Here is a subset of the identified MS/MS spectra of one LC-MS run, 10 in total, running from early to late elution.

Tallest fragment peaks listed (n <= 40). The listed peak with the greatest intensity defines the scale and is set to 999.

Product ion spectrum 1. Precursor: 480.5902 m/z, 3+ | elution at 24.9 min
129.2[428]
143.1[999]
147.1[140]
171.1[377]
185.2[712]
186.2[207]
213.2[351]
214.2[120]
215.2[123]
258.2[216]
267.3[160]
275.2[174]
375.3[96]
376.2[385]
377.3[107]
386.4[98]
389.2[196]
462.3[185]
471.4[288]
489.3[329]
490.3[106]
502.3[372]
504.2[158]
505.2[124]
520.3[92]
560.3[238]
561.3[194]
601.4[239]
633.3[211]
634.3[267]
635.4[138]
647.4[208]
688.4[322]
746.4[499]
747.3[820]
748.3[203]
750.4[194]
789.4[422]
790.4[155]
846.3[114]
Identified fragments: 147.1 -> y1+ +K, 275.2 -> y2+ +Q, 376.2 -> y3+ +T, 489.3 -> y4+ +L, 560.3 -> y5+ +A, 750.4 -> y7+ +CS, 171.1 -> b2+ +AV, 462.3 -> b4+ +KY, 129.2 -> y1-H2O+, 258.2 -> y2-NH3+, 471.4 -> y4-H2O+, 143.1 -> a2+, 647.4 -> y6+ or b12++, 377.3 -> y3+ 13C, 490.3 -> y4+ 13C
Top candidate: AVKYVECSALTQK
ID confidence: 90%
Protein: Cell division control protein 42 homolog (CDC42, P60953)

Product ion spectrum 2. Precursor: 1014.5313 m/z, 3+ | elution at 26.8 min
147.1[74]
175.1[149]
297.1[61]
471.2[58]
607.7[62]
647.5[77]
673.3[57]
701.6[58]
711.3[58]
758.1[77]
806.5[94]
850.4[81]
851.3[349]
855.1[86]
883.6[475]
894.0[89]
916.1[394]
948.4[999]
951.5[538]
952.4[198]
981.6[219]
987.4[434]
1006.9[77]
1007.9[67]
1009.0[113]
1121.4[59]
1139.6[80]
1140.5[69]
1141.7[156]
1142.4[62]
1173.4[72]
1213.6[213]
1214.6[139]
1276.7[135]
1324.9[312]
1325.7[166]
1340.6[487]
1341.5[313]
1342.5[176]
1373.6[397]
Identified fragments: 175.1 -> y1+ +R, 758.1 -> y15++, 806.5 -> y16++ +P, 855.1 -> y17++ +P, 1009.0 -> y21++, 673.3 -> y21+++, 851.3 -> y26+++, 1324.9 -> y27++ +P, 883.6 -> y27+++, 1373.6 -> y28++ +P, 916.1 -> y28+++, 948.4 -> y29+++ +P, 297.1 -> b3+ +QAP, 1139.6 -> b12+, 1140.5 -> b12+ 13C
Top candidate: QAPPPPPPSRGGPPPPPPPPHNSGPPPPPAR
ID confidence: 90%
Modifications: none
Explained intensity: 48%
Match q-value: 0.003
Protein: Actin nucleation-promoting factor WASL (WASL, O00401)

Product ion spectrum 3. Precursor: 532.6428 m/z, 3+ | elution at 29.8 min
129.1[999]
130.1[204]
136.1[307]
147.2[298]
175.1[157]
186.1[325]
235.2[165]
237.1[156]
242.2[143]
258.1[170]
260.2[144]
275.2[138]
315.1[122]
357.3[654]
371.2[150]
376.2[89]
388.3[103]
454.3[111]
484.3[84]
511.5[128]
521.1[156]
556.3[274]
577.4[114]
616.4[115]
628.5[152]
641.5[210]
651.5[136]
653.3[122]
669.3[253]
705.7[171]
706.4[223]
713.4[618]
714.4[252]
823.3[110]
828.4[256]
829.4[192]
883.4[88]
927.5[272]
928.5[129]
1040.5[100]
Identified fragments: 147.2 -> y1+ +K, 260.2 -> y2+ +L, 616.4 -> y5+ +ARE, 713.4 -> y6+ +P, 357.3 -> y6++, 828.4 -> y7+ +D, 927.5 -> y8+ +V, 1040.5 -> y9+ +I, 521.1 -> y9++, 577.4 -> y10++ +I, 641.5 -> y12++ +GA, 186.1 -> b2+ +GK, 315.1 -> b3+ +E, 556.3 -> b6+ +GAI, 669.3 -> b7+ +I, 883.4 -> b9+ +VD, 129.1 -> y1-H2O+, 242.2 -> y2-H2O+, 371.2 -> y3-H2O+, 714.4 -> y6+ 13C, 928.5 -> y8+ 13C
Top candidate: GKEGAIIVDPARELK
ID confidence: 99%
Modifications: none
Explained intensity: 66%
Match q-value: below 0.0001
Protein: Protein unc-45 homolog A (UNC45A, Q9H3U1)

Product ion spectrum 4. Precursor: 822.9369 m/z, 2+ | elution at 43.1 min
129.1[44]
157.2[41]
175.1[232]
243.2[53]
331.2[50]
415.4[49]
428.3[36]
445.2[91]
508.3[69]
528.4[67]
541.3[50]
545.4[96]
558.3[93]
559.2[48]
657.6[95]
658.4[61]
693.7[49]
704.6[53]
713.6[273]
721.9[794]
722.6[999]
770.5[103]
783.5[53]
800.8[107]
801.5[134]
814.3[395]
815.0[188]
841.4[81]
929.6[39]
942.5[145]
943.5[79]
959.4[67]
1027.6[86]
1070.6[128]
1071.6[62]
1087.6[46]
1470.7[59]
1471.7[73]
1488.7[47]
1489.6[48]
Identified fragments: 545.4 -> y4+, 959.4 -> y8+, 1087.6 -> y9+ +Q, 721.9 -> y12++ +QNL, 445.2 -> b4+, 558.3 -> b5+ +L, 1470.7 -> b13+, 157.2 -> y1-H2O+, 415.4 -> y3-NH3+, 528.4 -> y4-NH3+, 942.5 -> y8-NH3+, 1070.6 -> y9-NH3+, 428.3 -> b4-NH3+, 541.3 -> b5-NH3+, 175.1 -> y1+ or a2+, 657.6 -> y5-NH3+ or y11++, 841.4 -> b8-NH3+ or y7-NH3+, 814.3 -> parent-H2O++, 1071.6 -> y9-NH3+ 13C
Top candidate: SDQNLQTALELTRR
ID confidence: 99%
Modifications: none
Explained intensity: 50%
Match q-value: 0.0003
Protein: Importin-7 (IPO7, O95373)

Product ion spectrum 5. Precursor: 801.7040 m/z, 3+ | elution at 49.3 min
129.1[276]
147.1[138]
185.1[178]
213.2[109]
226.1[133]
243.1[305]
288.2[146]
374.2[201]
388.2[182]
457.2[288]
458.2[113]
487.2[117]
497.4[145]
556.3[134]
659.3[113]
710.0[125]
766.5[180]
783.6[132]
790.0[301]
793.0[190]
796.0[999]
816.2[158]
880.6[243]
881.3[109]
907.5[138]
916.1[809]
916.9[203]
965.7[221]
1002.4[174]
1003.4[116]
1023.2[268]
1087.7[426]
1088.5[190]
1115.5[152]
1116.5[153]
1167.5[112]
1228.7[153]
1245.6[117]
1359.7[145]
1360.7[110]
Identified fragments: 147.1 -> y1+ +K, 497.4 -> y8++, 1167.5 -> y10+ +CA, 710.0 -> y12++ +NH, 766.5 -> y13++ +L, 816.2 -> y14++ +V, 880.6 -> y15++ +E, 916.1 -> y16++ +A, 965.7 -> y17++ +V, 1023.2 -> y18++ +D, 1087.7 -> y19++ +E, 793.0 -> b15++, 129.1 -> y1-H2O+, 213.2 -> b2-NH3+, 457.2 -> b4-NH3+, 556.3 -> b5-NH3+, 796.0 -> parent-H2O+++, 458.2 -> b4-NH3+ 13C
Top candidate: QTEDVAEVLNHCASSNWSERK
ID confidence: 90%
Protein: CLIP-associating protein 1 (CLASP1, Q7Z460)

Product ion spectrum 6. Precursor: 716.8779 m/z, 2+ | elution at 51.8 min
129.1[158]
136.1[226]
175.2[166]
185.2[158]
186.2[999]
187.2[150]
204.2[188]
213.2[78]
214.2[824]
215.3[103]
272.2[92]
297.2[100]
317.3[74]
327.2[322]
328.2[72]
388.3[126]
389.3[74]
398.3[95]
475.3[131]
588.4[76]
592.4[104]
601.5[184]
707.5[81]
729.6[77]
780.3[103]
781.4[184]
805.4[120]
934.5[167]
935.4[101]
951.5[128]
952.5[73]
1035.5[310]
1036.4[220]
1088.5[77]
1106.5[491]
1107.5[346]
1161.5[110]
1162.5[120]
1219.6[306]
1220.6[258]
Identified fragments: 204.2 -> y2+ +GK, 317.3 -> y3+ +I, 388.3 -> y4+ +A, 475.3 -> y5+ +S, 588.4 -> y6+ +I, 805.4 -> y8+ +NC, 934.5 -> y9+ +E, 1035.5 -> y10+ +T, 1106.5 -> y11+ +A, 1219.6 -> y12+ +I, 214.2 -> b2+ +NV, 327.2 -> b3+ +I, 398.3 -> b4+ +A, 129.1 -> y1-H2O+, 601.5 -> y12-H2O++, 186.2 -> a2+, 935.4 -> y9+ 13C, 1036.4 -> y10+ 13C, 1107.5 -> y11+ 13C, 1220.6 -> y12+ 13C
Top candidate: NVIATENCISAIGK
ID confidence: 90%
Protein: Ran-binding protein 6 (RANBP6, O60518)

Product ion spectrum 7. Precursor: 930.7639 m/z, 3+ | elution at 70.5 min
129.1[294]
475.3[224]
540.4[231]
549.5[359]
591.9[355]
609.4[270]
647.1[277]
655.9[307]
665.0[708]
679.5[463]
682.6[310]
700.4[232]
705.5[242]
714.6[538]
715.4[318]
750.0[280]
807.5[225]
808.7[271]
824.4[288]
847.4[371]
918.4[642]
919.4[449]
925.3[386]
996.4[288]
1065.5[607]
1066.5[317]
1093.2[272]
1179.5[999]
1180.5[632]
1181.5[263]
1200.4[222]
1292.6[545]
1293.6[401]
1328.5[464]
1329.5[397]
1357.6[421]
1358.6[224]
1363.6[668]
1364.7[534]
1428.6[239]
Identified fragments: 475.3 -> y4+, 847.4 -> y7+ +NEE, 918.4 -> y8+ +A, 1065.5 -> y9+ +F, 1179.5 -> y10+ +N, 1292.6 -> y11+ +L, 647.1 -> y11++, 1363.6 -> y12+ +A, 682.6 -> y12++, 1093.2 -> y20++, 808.7 -> y22+++ +HT, 824.4 -> b7+, 996.4 -> b9+ +GD, 549.5 -> b10++ +T, 1200.4 -> b11+ +C, 1328.5 -> b12+ +Q, 665.0 -> b12++, 714.6 -> b13++ +V, 750.0 -> b14++ +A, 540.4 -> b10-H2O++, 705.5 -> b13-H2O++, 129.1 -> y1-H2O+ or y2-H2O++, 919.4 -> y8+ 13C, 1066.5 -> y9+ 13C, 1180.5 -> y10+ 13C, 1293.6 -> y11+ 13C, 1329.5 -> b12+ 13C, 1364.7 -> y12+ 13C
Top candidate: GYFHTFAGDTCQVALNFANEEEAKK
ID confidence: 90%
Protein: Actin nucleation-promoting factor WASL (WASL, O00401)

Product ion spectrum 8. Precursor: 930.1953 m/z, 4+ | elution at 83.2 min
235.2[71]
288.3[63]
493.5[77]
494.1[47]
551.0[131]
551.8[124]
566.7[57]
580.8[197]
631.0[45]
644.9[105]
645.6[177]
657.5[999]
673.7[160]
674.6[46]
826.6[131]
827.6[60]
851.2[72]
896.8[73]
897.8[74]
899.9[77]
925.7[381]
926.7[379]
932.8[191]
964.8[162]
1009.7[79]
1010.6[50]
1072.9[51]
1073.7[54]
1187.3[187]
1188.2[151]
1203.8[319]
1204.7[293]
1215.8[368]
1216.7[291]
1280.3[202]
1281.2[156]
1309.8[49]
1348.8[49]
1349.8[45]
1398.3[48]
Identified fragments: 493.5 -> y9++, 551.0 -> y10++ +D, 1215.8 -> y11+ +D, 851.2 -> y15++, 1187.3 -> y21++, 1280.3 -> y23++ +EG, 1348.8 -> y24++ +H, 899.9 -> y24+++, 826.6 -> b7+, 925.7 -> b8+ +V, 580.8 -> b10++ +PH, 644.9 -> b11++ +E, 896.8 -> b16++, 1009.7 -> b18++ +LL, 1203.8 -> b21++ +WSD, 1309.8 -> b23++ +PD, 673.7 -> b12++ or b18+++, 827.6 -> b7+ 13C, 1216.7 -> y11+ 13C
Top candidate: ALDRLQEVPHEGPMCDLLWSDPDDRGGWGISPR
ID confidence: 90%

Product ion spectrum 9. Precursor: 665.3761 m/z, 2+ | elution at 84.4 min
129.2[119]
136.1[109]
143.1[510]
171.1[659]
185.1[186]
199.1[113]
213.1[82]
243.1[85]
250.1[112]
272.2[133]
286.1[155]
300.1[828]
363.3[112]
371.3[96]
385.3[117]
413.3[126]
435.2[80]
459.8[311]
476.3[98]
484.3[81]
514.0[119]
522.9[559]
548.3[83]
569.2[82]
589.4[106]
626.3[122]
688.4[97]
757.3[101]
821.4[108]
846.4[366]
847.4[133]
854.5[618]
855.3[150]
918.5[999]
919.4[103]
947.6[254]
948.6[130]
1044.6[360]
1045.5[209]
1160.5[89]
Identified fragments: 250.1 -> y2+ +CK, 363.3 -> y3+ +L, 476.3 -> y4+ +L, 589.4 -> y5+ +I, 688.4 -> y6+ +V, 846.4 -> y8+ +GT, 947.6 -> y9+ +T, 1044.6 -> y10+ +P, 522.9 -> y10++, 171.1 -> b2+ +GL, 286.1 -> b3+ +D, 484.3 -> b5+ +PT, 854.5 -> b9+, 129.2 -> y1-H2O+, 514.0 -> y10-H2O++, 143.1 -> a2+, 847.4 -> y8+ 13C, 855.3 -> b9+ 13C, 948.6 -> y9+ 13C, 1045.5 -> y10+ 13C
Top candidate: GLDPTGTVILLCK
ID confidence: 90%
Protein: Superkiller complex protein 2 (SKIC2, Q15477)

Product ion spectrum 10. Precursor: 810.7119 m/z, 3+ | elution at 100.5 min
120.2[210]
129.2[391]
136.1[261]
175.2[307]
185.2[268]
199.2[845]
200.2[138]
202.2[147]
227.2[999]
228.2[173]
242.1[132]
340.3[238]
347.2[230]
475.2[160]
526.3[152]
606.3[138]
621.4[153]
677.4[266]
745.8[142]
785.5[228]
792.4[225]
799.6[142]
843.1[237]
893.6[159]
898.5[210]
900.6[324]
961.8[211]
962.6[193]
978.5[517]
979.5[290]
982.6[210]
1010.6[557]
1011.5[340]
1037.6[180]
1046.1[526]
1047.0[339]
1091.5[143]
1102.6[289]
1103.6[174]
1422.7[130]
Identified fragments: 175.2 -> y1+ +R, 347.2 -> y3+ +GD, 475.2 -> y4+ +K, 606.3 -> y5+ +M, 677.4 -> y6+ +A, 792.4 -> y7+ +D, 978.5 -> y8+ +W, 1091.5 -> y9+ +I, 1422.7 -> y12+ +NCN, 785.5 -> y13++ +F, 843.1 -> y14++ +D, 900.6 -> y15++ +D, 1010.6 -> y17++ +GY, 1046.1 -> y18++ +A, 1102.6 -> y19++ +L, 227.2 -> b2+ +LL, 340.3 -> b3+ +L, 199.2 -> a2+, 120.2 -> F immonium, 136.1 -> Y immonium, 979.5 -> y8+ 13C
Top candidate: LLLAGYDDFNCNIWDAMKGDR
ID confidence: 90%
Protein: Guanine nucleotide-binding protein G(I)/G(S)/G(T) subunit beta-2 (GNB2, P62879)

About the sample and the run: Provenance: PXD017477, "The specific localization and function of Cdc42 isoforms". Organism: Homo sapiens. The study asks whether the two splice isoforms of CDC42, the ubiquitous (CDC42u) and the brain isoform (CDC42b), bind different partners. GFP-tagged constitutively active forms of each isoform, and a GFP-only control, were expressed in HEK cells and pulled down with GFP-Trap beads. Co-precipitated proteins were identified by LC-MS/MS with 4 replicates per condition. The sample: strain: HEK; material: cell lysate; extract: GFP-Trap immunoprecipitation, on-bead trypsin/LysC digest; time: 2 days after transfection. Digestion enzyme: trypsin. MS2 spectra: HCD, acquired on Orbitrap Fusion. Low-resolution MS/MS; allow 0.5 m/z on fragment masses.